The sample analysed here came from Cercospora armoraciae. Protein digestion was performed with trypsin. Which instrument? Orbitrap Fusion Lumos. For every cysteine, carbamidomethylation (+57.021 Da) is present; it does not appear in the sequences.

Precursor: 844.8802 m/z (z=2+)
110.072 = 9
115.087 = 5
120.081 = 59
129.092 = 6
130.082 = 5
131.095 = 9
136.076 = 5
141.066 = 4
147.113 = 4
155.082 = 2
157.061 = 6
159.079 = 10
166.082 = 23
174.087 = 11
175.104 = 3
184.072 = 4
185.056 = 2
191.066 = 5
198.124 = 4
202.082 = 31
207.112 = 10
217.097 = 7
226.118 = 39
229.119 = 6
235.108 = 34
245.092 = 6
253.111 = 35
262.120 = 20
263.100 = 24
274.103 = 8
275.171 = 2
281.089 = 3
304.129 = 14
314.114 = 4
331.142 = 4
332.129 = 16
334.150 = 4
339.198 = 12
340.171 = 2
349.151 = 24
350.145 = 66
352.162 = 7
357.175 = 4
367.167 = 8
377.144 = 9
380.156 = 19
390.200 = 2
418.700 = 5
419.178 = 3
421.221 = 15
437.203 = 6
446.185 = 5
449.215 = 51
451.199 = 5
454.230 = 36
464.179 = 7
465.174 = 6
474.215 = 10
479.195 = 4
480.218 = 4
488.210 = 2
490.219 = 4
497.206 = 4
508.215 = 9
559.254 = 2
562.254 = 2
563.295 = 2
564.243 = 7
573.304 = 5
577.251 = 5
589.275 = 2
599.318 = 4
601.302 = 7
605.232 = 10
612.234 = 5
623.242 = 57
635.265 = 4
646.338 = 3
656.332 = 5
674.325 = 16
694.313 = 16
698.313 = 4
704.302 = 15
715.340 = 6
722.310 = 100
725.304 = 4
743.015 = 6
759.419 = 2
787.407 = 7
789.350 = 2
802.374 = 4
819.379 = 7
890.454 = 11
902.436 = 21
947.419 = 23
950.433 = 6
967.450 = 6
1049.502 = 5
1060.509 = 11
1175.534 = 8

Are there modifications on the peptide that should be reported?
No reportable modification.

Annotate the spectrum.
* 110.07 = H immonium
* 120.08 = F immonium
* 141.07 = b2-H2O
* 159.08 = b2
* 235.11 = y2-H2O
* 274.10 = b3
* 349.15 = y3-H2O
* 350.15 = int. DPH
* 352.16 = int. HDV
* 357.18 = int. QID
* 377.14 = int. DFN
* 449.22 = int. PHDV
* 454.23 = int. PQID
* 464.18 = int. DFNS
* 465.17 = int. DPHD
* 474.22 = b9++
* 480.22 = a5
* 497.21 = y4-NH3
* 508.22 = b5
* 601.30 = int. PQIDF
* 605.23 = b6-H2O
* 612.23 = y5-NH3
* 623.24 = b6
* 674.33 = int. PHDVPQ
* 694.31 = a7
* 704.30 = b7-H2O
* 715.34 = int. PQIDFN
* 722.31 = b7
* 947.42 = b9
* 950.43 = y8-NH3
* 967.45 = y8
* 1049.50 = y9-NH3
* 1060.51 = b10
* 1175.53 = b11

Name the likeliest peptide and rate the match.
SADPHDVPQIDFNSF (confidence 99%)

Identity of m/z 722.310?
m/z 722.310, ion b7, the first 7 residues (SADPHDV), charge 1+.

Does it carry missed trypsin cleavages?
No missed sites.

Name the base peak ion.
The signal at m/z 722.310 corresponds to b7, namely the first 7 residues (SADPHDV), charge 1+.